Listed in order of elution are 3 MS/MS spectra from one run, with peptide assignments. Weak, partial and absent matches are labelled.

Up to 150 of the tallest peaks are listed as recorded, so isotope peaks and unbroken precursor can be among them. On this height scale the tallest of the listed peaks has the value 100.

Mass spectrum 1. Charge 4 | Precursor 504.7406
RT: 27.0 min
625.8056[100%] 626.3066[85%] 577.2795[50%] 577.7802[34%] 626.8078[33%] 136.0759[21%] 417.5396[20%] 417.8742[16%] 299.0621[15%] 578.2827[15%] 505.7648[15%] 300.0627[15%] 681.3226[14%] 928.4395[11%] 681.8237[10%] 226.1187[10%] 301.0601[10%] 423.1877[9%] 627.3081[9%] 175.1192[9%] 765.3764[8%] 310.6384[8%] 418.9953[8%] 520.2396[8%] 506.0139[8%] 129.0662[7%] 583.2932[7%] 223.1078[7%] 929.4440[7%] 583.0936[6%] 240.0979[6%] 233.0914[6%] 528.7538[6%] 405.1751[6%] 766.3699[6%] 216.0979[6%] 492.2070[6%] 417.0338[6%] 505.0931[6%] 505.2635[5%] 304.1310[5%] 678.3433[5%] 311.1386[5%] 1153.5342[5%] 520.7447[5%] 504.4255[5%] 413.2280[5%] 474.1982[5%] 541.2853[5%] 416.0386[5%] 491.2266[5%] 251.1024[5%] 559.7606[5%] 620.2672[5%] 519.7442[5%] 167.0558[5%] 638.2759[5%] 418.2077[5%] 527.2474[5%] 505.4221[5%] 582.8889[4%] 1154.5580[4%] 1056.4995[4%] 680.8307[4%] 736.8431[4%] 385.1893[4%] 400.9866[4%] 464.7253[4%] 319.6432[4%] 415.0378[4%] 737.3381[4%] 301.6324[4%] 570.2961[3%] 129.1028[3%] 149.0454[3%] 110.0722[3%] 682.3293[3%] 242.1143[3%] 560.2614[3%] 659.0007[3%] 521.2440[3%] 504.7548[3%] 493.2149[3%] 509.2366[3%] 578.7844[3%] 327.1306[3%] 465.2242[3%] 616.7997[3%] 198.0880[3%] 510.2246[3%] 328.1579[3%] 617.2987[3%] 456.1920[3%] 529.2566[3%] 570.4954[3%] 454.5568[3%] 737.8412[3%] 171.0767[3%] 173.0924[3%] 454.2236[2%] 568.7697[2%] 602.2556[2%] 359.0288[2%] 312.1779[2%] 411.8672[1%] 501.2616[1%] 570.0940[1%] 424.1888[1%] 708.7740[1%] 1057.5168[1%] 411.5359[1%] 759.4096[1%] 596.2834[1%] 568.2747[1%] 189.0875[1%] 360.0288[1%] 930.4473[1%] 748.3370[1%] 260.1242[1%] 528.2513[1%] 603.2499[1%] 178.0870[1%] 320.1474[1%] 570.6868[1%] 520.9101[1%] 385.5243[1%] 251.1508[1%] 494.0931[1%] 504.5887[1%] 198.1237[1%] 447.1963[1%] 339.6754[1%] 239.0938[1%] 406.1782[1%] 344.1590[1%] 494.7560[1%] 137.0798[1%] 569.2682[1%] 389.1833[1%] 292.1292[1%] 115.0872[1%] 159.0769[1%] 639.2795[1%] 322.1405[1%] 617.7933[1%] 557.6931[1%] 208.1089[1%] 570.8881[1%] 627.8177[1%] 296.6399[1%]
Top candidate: YSATSQQPPQYSHQTHR
Estimated confidence: almost certain
Elemental formula: C86H126N28O29 | Precursor neutral mass: 2014.933 Da
Interpreted peaks:
625.8056 → y10++
626.3066 → y10++ M+1
577.2795 → y9++
577.7802 → y9++ M+1
626.8078 → y10++ M+2
136.0759 → Imm-Y
417.5396 → y10+++
417.8742 → y10+++ M+1
578.2827 → y9++ M+2
681.3226 → y11-NH3++
928.4395 → y7
681.8237 → y11-NH3++ M+1
226.1187 → int(QP)
423.1877 → b4
627.3081 → y10++ M+3
175.1192 → y1
765.3764 → y6
520.2396 → y8-NH3++
223.1078 → a2
929.4440 → y7 M+1
233.0914 → b2-H2O
528.7538 → y8++
405.1751 → b4-H2O
216.0979 → int(SQ)
492.2070 → b5-H2O
304.1310 → b3-H2O
678.3433 → y5
520.7447 → y8-NH3++ M+1
413.2280 → y3
541.2853 → y4
251.1024 → b2
620.2672 → b6-H2O
519.7442 → y8-H2O++
638.2759 → b6
418.2077 → y10+++ M+2
1056.4995 → y8
680.8307 → y11-H2O++
385.1893 → y9+++
464.7253 → y7++
110.0722 → Imm-H
682.3293 → y11-NH3++ M+2
242.1143 → int(SAT-H2O)
521.2440 → y8-NH3++ M+2
493.2149 → b5-H2O M+1
578.7844 → y9++ M+3
465.2242 → y7++ M+1
616.7997 → y10-H2O++
198.0880 → int(SQ-H2O)
510.2246 → b5
617.2987 → y10-H2O++ M+1
529.2566 → y8++ M+1
171.0767 → int(TS-H2O)
173.0924 → int(AT)
568.7697 → y9-NH3++
312.1779 → y2
424.1888 → b4 M+1
568.2747 → y9-H2O++
189.0875 → int(TS)
930.4473 → y7 M+2
260.1242 → int(SAT)
385.5243 → y9+++ M+1
198.1237 → int(QP-CO)
339.6754 → y5++
406.1782 → b4-H2O M+1
344.1590 → int(SQQ)
137.0798 → Imm-Y M+1
569.2682 → y9-NH3++ M+1
389.1833 → int(PQY)
292.1292 → int(QY)
159.0769 → int(SA)
639.2795 → b6 M+1
322.1405 → b3

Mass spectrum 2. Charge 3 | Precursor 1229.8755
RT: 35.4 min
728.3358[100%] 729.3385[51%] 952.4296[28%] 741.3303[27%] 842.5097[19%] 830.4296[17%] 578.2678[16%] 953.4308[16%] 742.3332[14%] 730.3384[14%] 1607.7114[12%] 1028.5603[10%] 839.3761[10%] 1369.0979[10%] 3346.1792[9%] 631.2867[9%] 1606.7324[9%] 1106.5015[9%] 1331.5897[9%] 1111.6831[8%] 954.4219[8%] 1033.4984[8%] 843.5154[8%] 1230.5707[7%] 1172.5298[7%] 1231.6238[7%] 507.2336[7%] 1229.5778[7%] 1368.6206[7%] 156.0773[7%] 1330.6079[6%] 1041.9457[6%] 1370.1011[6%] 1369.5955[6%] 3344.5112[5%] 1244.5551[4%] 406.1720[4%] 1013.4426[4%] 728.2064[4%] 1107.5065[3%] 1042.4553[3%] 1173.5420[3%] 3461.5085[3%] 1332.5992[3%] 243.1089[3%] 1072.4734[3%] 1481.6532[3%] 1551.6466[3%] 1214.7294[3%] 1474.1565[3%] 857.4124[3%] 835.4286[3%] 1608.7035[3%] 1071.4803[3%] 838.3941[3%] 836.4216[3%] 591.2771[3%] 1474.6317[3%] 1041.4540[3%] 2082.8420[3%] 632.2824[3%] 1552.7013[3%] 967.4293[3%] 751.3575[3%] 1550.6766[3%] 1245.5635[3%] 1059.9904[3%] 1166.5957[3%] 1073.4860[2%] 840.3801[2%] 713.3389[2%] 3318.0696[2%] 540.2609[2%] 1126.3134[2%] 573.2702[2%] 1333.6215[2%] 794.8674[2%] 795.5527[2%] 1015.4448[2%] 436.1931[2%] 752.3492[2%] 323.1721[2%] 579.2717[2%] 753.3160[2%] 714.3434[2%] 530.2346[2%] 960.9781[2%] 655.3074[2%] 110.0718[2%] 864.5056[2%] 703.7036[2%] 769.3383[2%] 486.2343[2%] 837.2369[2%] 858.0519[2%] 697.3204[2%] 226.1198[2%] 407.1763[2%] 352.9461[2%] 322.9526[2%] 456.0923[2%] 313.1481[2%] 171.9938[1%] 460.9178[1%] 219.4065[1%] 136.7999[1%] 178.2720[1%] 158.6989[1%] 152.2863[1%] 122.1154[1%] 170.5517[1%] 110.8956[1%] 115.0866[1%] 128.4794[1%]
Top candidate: SNPHAAYPNPGPSTSQPQ[Deamidated]SSMGYSATSQQPPQYSH
Estimated confidence: about even
Alternatives: SNPHAAYPNPGPSTSQPQSSMGYSATSQ[Deamidated]QPPQYSH, less likely; SNPHAAYPNPGPSTSQPQSSMGYSATSQQ[Deamidated]PPQYSH, less likely; SNPHAAYPNPGPSTSQ[Deamidated]PQSSMGYSATSQQPPQYSH, less likely
Localization is not certain.
Precursor neutral mass: 3686.605 Da
Interpreted peaks (first sequence):
728.3358 → y6
729.3385 → y6 M+1
952.4296 → b9
741.3303 → b7
578.2678 → b6
953.4308 → b9 M+1
742.3332 → b7 M+1
730.3384 → y6 M+2
839.3761 → y7-NH3
631.2867 → y5
1606.7324 → b16
1106.5015 → b11
1172.5298 → y10
507.2336 → b5
1368.6206 → y26++
156.0773 → y1
1330.6079 → y12
406.1720 → y3
1107.5065 → b11 M+1
1173.5420 → y10 M+1
243.1089 → y2
1474.1565 → y28++
1071.4803 → y9
838.3941 → b8
1041.4540 → y19++
967.4293 → y8-NH3
1550.6766 → y14
840.3801 → y7-NH3 M+1
713.3389 → a7
540.2609 → int(PHAAY)
573.2702 → int(PPQYS)
794.8674 → b16-H2O++
436.1931 → b4
323.1721 → int(QPP)
579.2717 → b6 M+1
714.3434 → a7 M+1
110.0718 → Imm-H
486.2343 → int(PPQY)
226.1198 → int(QP)
407.1763 → y3 M+1

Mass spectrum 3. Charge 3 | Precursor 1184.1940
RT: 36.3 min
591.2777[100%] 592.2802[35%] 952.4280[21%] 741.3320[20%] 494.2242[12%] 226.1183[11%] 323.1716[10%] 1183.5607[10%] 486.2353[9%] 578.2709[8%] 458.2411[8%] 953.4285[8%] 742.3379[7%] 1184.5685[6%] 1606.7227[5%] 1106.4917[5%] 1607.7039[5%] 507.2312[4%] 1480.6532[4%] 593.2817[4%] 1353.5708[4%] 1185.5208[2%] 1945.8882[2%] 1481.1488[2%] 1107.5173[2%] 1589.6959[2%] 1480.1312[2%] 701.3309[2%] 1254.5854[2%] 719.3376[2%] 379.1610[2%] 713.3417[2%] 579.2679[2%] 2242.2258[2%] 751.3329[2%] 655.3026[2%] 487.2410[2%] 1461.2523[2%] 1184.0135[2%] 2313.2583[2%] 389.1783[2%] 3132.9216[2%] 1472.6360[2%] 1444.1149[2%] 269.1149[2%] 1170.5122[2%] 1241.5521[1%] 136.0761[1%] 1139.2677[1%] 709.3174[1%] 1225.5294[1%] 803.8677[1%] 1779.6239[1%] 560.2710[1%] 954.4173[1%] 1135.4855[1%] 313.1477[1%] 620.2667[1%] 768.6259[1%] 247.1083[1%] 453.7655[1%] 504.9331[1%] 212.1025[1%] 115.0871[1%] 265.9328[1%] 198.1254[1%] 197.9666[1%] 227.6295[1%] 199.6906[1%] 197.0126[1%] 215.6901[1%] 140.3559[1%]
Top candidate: SNPHAAYPNPGPSTSQPQSSMGYSATSQQPPQYS picked at isotope +1
Estimated confidence: highly likely
Elemental formula: C151H221N43O55S | Precursor neutral mass: 3549.560 Da (M+1 peak)
Interpreted peaks:
591.2777 → y5
592.2802 → y5 M+1
952.4280 → b9
741.3320 → b7
494.2242 → y4
226.1183 → int(QP)
323.1716 → int(QPP)
486.2353 → int(PPQY)
578.2709 → b6
953.4285 → b9 M+1
742.3379 → b7 M+1
1606.7227 → b16
1106.4917 → b11
507.2312 → b5
593.2817 → y5 M+2
1589.6959 → b16-NH3
701.3309 → y6-H2O
719.3376 → y6
379.1610 → y3-H2O
713.3417 → a7
487.2410 → int(PPQY) M+1
269.1149 → y2
1170.5122 → b23-NH3++
136.0761 → Imm-Y
803.8677 → b16++
212.1025 → int(NP)
198.1254 → int(QP-CO)

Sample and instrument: The sample analysed here came from Homo sapiens. Fragmentation: HCD.